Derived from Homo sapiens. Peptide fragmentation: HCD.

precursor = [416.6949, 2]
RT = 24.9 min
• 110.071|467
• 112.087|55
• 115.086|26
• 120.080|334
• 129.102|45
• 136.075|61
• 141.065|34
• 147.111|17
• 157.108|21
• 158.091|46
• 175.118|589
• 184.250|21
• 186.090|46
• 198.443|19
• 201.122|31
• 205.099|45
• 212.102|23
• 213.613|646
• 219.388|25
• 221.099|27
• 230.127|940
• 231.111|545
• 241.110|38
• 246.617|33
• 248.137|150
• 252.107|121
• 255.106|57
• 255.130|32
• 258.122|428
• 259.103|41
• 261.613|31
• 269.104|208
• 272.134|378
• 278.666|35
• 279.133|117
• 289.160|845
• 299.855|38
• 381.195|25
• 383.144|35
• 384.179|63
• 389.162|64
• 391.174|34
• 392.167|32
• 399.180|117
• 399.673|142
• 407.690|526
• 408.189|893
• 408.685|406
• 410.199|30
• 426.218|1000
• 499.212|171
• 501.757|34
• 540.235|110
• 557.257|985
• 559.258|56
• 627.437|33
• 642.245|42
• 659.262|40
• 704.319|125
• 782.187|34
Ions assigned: 175.118 y1; 289.160 y2; 426.218 y3; 557.257 y4; 279.133 y4(2+); 704.319 y5; 157.108 y1-18; 158.091 y1-17; 272.134 y2-17; 540.235 y4-17; 258.122 b2-18; 259.103 b2-17; 389.162 b3-18; 248.137 a2; 407.690 prec-18(2+); 241.110 internal-MH-28; 252.107 internal-HN; 269.104 internal-MH; 110.071 imm. H; 112.087 imm. R-17; 120.080 imm. F
Suggested sequence: QFMHNR
Conf.: 99%
Could also be: none
Modified residues: none | Formula: C35H53N13O9S | Theoretical neutral mass: 831.3810 Da | Backbone bonds with an ion: 5 of 5 | Protein match: Ubiquitin carboxyl-terminal hydrolase 9X (USP9X, Q93008) | Organism: Homo sapiens